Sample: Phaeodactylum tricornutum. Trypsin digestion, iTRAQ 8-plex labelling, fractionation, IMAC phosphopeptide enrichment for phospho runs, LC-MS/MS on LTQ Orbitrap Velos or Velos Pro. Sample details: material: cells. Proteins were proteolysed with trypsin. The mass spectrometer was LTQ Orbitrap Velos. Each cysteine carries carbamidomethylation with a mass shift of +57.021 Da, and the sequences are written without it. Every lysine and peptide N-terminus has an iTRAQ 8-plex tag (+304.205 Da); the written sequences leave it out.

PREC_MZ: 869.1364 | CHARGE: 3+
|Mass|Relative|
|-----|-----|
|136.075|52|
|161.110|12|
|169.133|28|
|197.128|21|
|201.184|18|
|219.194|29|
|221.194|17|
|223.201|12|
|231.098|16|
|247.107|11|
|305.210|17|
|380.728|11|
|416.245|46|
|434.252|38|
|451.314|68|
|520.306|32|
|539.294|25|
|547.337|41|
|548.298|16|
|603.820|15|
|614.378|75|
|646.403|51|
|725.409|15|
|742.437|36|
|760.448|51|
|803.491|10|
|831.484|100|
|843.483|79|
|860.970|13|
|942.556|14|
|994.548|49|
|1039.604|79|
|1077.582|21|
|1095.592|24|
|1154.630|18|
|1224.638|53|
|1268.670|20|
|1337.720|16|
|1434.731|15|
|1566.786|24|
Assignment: ELVNAYTELNDPVTQYK
Probability: 0.99
Modified residues: only the fixed ones
Precursor error: -0.9 ppm
Share of listed intensity explained: 83%
Backbone bonds with an ion: 16 of 16
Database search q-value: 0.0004
From protein: Lysine--tRNA ligase (PHATRDRAFT_42289, B7GAE4)
Protein positions: 428-444
Measured neutral mass: 2604.387 Da
Fragment matches: 831.48 b(5)+; 843.48 y(4)+; 1039.60 y(6)+; 614.38 y(2)+; 451.31 y(1)+; 1224.64 b(8)+; 136.08 immonium Y; 646.40 b(3)+; 760.45 b(4)+; 994.55 b(6)+; 547.34 b(2)+; 434.25 b(1)+; 742.44 y(3)+; 520.31 y(6)++; 169.13 PV-CO internal; 1566.79 b(11)+; 1095.59 b(7)+; 197.13 PV internal; 1077.58 b(7)-H2O+; 1268.67 y(8)+; 1154.63 y(7)+; 305.21 cleaved tag; 1337.72 b(9)+; 231.10 TE internal; 1434.73 b(10)-NH3+; 725.41 y(3)-NH3+; 942.56 y(5)+; 803.49 a(5)+